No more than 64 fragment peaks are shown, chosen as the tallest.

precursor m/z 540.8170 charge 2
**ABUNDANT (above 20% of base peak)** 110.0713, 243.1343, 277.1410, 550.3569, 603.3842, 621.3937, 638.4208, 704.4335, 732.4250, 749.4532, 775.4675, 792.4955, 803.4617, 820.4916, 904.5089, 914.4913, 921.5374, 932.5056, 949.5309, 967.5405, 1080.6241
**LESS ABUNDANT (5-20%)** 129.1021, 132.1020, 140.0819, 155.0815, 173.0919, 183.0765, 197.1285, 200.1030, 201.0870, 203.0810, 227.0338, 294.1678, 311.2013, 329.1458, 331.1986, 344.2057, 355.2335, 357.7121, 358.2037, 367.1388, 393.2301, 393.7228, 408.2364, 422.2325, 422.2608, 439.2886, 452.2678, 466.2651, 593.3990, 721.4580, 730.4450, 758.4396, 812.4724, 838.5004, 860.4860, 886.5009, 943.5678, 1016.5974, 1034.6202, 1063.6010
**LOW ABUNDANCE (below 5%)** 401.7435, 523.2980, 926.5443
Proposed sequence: HRKKAQAEL
Confidence: 99%
Modifications: none | Elemental formula: C46H81N17O13 | Mass error: -0.5 ppm | Intensity explained: 67% | Backbone bonds with an ion: 8 of 8 | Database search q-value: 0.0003 | Taxon: Homo sapiens | Observed mass: 1079.619 Da | Order taken from the database: none
Peak labels:
110.0713 → immonium H
132.1020 → y1
173.0919 → internal AE-CO
183.0765 → internal AE-H2O
200.1030 → internal AQ
201.0870 → internal AE
243.1343 → y2-H2O
277.1410 → b2-NH3
294.1678 → b2
311.2013 → b5 2+
329.1458 → internal QAE
401.7435 → b7-H2O 2+
422.2608 → b3
466.2651 → b8-H2O 2+
550.3569 → b4
593.3990 → a5
603.3842 → b5-H2O
621.3937 → b5
721.4580 → a6
732.4250 → b6-NH3
749.4532 → b6
792.4955 → a7
803.4617 → b7-NH3
820.4916 → b7
921.5374 → a8
926.5443 → y8-NH3
932.5056 → b8-NH3
943.5678 → y8
949.5309 → b8
1080.6241 → parent

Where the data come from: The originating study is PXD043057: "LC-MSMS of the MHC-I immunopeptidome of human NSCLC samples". Source organism: Homo sapiens. Sample conditions: material: lung tumor tissue; clinical group: non-small cell lung carcinoma; extract: MHC class I immunoprecipitation (W6/32), eluted peptides. Keep in mind that nobody digested this sample with a protease before measuring it. Measured on orbitrap.